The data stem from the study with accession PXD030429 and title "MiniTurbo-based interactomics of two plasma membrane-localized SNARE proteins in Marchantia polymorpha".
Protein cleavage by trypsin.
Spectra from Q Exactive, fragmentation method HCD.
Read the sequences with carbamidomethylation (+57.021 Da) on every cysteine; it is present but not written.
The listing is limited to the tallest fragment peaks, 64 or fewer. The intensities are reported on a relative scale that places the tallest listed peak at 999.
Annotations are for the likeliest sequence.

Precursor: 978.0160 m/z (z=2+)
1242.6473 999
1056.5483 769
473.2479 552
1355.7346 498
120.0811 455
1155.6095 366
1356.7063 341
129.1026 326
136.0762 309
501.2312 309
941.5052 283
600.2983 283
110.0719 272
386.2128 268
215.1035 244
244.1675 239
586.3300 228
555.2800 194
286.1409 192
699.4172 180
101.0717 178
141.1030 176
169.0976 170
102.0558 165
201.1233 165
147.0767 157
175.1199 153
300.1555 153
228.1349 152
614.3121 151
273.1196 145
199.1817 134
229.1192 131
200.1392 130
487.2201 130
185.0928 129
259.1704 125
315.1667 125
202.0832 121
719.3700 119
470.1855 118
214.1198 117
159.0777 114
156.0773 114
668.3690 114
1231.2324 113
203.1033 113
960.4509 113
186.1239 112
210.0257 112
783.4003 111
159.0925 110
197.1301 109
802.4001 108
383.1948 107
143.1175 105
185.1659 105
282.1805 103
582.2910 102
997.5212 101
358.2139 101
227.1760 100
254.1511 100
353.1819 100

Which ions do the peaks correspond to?
175.12 is y1, 386.21 is y4, 473.25 is y5, 586.33 is y6, 699.42 is y7, 1056.55 is y10, 1155.61 is y11, 1242.65 is y12, 1355.73 is y13, 215.10 is b2, 286.14 is b3, 487.22 is b5, 600.30 is b6, 470.19 is b5-NH3, 582.29 is b6-H2O, 783.40 is b8-NH3, 159.08 is internal AS, 199.18 is internal LL-CO, 200.14 is internal NL-CO, 201.12 is internal LS, 202.08 is internal SN, 227.18 is internal LL, 228.13 is internal NL, 273.12 is internal ASN, 315.17 is internal SNL, 101.07 is imm. Q

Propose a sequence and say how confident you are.
VDASNLLSVDNQLLSGGPR - 0.99

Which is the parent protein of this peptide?
HTH OST-type domain-containing protein (AXG93_3802s1050, A0A176VIK3), residues 689 to 707.

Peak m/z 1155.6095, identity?
m/z: 1155.6095 | Ion: y11 | Description: the last 11 residues (VDNQLLSGGPR), charge 1+

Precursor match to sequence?
The calculated value is m/z 978.0133, and the resulting error is +2.8 ppm.